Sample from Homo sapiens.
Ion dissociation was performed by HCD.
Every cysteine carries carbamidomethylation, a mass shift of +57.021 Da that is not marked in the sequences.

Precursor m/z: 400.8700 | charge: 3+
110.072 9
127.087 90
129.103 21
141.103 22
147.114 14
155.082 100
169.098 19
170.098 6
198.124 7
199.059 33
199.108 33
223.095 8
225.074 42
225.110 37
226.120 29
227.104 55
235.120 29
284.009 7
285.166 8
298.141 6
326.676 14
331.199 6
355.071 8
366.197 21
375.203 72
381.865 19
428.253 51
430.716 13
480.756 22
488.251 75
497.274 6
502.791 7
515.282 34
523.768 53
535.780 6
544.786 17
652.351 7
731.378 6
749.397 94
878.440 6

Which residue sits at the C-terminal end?
Lysine (K).

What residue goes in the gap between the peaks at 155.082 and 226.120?
The gap equals 71.038 and corresponds to alanine (A), which has a residue mass of 71.037.

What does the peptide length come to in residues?
12 residues.

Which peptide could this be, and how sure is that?
GPAPEPHSPPSK, probability 90%

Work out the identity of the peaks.
b2 155.082 | y7 749.397 | a2 127.087 | y9^2+ 488.251 | y7^2+ 375.203 | int(PE) 227.104 | y10^2+ 523.768 | y4 428.253 | y5 515.282 | int(PE-CO) 199.108 | int(PH) 235.120 | b3 226.120 | int(PA-CO) 141.103 | y7-H2O^2+ 366.197 | y1-H2O 129.103 | y11^3+ 381.865 | int(PA) 169.098 | y1 147.114 | y6^2+ 326.676 | y8-H2O^2+ 430.716 | H immonium 110.072 | a3 198.124 | y6 652.351 | y8 878.440 | int(APE) 298.141 | y5-H2O 497.274 | y3 331.199